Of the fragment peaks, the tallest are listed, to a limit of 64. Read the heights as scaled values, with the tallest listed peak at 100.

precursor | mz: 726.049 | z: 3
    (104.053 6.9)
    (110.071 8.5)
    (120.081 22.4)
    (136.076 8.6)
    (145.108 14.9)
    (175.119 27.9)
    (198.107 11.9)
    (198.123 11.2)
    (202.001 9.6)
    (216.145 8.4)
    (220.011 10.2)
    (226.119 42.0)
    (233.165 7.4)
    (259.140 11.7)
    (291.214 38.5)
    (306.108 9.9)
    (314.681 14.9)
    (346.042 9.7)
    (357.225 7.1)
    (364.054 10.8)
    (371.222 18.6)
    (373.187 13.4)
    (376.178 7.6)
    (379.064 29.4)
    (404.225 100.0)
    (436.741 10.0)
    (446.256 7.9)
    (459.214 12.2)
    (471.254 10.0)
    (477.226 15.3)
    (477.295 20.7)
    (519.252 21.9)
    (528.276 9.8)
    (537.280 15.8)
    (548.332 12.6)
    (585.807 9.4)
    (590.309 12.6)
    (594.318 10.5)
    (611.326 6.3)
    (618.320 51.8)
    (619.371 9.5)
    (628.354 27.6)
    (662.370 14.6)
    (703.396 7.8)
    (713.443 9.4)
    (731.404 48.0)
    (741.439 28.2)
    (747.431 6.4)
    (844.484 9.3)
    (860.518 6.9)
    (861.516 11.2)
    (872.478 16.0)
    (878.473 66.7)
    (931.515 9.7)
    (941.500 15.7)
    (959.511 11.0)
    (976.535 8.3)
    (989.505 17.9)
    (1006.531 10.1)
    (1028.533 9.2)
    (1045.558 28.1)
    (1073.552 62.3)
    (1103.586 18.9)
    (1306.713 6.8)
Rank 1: [iTRAQ4plex]-RPTELMSNPQFIVDGATR
Reliability: confident, 99%
Other candidates: -
Modified residues: an iTRAQ 4-plex tag on the N-terminus
Monoisotopic mass: 2175.1228 Da
Explained intensity: 70%
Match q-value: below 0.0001
From protein: Calpain-1 catalytic subunit (Capn1, O35350)
Protein's organism: Mus musculus
Neutral mass: 2175.125 Da
Peak assignments:
104.053 → imm(M)
120.081 → imm(F)
145.108 → cleaved tag
175.119 → y1
198.123 → int. PQ-CO
226.119 → int. PQ
259.140 → y2-NH3
314.681 → b4++
371.222 → b5++
373.187 → int. PQF
404.225 → y4
436.741 → b6++
471.254 → b7-H2O++
519.252 → y5
528.276 → b8-H2O++
537.280 → b8++
585.807 → b9++
611.326 → b4-NH3
618.320 → y6
628.354 → b4
713.443 → a5
731.404 → y7
741.439 → b5
844.484 → a6
872.478 → b6
878.473 → y8
931.515 → a7
941.500 → b7-H2O
959.511 → b7
989.505 → y9-NH3
1006.531 → y9
1045.558 → a8
1073.552 → b8
1103.586 → y10

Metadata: Biological source: Mus musculus. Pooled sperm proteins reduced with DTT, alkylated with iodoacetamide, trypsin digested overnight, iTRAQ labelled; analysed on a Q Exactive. The digesting enzyme was trypsin. The data come from Q Exactive.